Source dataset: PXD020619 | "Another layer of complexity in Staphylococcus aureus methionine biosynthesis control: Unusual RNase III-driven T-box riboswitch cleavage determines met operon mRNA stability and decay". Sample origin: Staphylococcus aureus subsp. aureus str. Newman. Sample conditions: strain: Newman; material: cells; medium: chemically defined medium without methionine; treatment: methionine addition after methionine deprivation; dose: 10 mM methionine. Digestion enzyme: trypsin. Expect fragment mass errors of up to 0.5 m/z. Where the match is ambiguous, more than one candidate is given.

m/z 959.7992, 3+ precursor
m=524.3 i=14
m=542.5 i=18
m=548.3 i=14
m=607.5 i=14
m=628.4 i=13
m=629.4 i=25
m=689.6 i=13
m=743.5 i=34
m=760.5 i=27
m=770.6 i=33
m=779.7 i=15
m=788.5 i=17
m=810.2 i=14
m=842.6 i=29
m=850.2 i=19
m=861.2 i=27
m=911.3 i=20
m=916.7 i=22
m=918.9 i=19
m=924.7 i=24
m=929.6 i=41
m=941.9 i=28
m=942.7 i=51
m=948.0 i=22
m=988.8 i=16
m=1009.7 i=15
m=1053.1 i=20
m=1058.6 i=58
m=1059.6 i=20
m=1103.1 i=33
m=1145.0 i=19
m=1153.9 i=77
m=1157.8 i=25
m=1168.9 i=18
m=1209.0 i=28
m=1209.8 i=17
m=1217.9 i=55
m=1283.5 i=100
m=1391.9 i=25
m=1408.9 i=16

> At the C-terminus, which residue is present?
R = arginine.

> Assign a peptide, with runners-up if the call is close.
AGAIMQTTQGAYGHVAYVESVNSNGSVR(+10.01)
Match confidence: almost certain

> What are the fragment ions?
542.5 -> y5; 629.4 -> y6; 743.5 -> y7; 842.6 -> y8; 929.6 -> y9; 1058.6 -> y10; 1157.8 -> y11; 1391.9 -> y13; 924.7 -> y17^2; 988.8 -> y19^2; 1103.1 -> y21^2; 1153.9 -> y22^2; 1217.9 -> y23^2; 1283.5 -> y24^2; 779.7 -> b16^2; 861.2 -> b17^2; 1168.9 -> b23^2; 524.3 -> y5-H2O; 770.6 -> b16-H2O^2; 1009.7 -> b20-H2O^2; 1059.6 -> y10 isotope

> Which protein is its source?
Staphylococcal secretory antigen ssaA2 (ssaA2, Q99RX4), residues 210 to 237.

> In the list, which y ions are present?
y5, y6, y7, y8, y9, y10, y11, y13, y17, y19, y21, y22, y23 and y24.

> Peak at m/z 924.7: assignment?
For m/z 924.7, the assignment is y17^2: the last 17 residues (YGHVAYVESVNSNGSVR), charge 2+.